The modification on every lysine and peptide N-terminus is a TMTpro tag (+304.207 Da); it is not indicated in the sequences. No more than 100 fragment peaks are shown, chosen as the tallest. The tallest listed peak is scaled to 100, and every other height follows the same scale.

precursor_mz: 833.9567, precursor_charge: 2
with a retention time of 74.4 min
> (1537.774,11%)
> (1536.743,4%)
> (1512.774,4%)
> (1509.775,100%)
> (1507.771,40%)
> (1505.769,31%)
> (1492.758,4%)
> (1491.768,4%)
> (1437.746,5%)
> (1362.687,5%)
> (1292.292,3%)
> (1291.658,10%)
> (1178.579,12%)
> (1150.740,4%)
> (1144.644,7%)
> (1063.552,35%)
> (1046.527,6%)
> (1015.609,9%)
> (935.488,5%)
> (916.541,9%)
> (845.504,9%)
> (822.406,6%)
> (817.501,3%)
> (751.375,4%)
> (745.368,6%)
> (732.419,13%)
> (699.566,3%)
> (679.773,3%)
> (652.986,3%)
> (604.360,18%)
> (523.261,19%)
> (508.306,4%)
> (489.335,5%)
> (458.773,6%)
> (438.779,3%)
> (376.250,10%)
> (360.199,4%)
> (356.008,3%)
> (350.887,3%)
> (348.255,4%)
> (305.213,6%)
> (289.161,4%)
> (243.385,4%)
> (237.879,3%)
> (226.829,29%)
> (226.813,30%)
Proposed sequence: ALDQLAVEYAGGR (0.99)
Mods: only the fixed ones
Formula: C67[13C]7H120N18[15N]2O23
Precursor error: -1.3 ppm
Share of listed intensity explained: 38%
Protein: SMC-Scp complex subunit ScpB (Bd1977, Q6MLN0)
Organism: Bdellovibrio bacteriovorus
Labelled peaks:
- y3, 289.161
- intact tag, 305.213
- a1, 348.255
- y4, 360.199
- b1, 376.250
- b2, 489.335
- y5, 523.261
- b3, 604.360
- b4, 732.419
- y7, 751.375
- y8, 822.406
- b5, 845.504
- b6, 916.541
- y9, 935.488
- b7, 1015.609
- y10-NH3, 1046.527
- y10, 1063.552
- b8, 1144.644
- y11, 1178.579
- y12, 1291.658

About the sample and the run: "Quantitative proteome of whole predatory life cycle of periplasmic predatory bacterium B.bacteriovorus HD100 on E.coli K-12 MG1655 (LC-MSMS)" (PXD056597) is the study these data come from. The sample comes from Bdellovibrio bacteriovorus HD100. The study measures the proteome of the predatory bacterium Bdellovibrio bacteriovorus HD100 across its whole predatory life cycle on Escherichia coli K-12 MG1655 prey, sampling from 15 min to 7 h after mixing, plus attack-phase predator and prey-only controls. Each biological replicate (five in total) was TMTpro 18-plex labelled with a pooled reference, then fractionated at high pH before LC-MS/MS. The sample: strain: HD100 and K-12 MG1655; material: cell pellet; genotype: wild type; medium: Ca/HEPES buffer. The proteins underwent trypsin digestion. The instrument in this experiment was Orbitrap Fusion Lumos.